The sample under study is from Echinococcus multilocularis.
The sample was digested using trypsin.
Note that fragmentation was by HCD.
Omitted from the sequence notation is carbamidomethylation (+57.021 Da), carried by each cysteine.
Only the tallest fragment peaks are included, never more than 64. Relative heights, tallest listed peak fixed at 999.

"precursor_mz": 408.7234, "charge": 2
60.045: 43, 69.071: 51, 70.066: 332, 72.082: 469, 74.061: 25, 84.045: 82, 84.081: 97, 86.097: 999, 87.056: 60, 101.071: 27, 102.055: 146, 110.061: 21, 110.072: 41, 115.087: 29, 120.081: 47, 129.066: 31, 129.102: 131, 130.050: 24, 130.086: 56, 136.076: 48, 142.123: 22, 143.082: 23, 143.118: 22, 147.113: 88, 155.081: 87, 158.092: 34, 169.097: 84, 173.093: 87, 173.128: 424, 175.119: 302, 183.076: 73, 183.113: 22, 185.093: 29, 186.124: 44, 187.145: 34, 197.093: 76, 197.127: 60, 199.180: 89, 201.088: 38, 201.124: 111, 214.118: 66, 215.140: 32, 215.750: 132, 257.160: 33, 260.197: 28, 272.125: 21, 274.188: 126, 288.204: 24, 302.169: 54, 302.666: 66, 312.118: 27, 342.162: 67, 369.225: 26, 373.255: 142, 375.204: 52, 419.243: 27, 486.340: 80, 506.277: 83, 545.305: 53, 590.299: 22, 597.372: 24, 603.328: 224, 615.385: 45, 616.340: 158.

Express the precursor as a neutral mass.
The calculation (m/z − 1.00728) × 2 returns 815.432 Da.

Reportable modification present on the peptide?
No reportable modification.

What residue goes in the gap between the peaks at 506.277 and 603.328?
With a residue mass of 97.053, proline (P) matches the gap of 97.051.

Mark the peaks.
y1 +R 175.12 | y2 +L 288.20 | y3 +M 419.24 | y4 +S 506.28 | y5 +P 603.33 | y5^2 302.17 | b2 +VN 214.12 | y1-17 158.09 | b2-17 197.09 | a2 186.12 | int PS 185.09 | immonium S 60.05 | immonium P 70.07 | immonium V 72.08 | immonium L/I 86.10 | immonium N 87.06

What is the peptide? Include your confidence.
VNPSMLR (95%)

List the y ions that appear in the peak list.
y1, y2, y3, y4 and y5.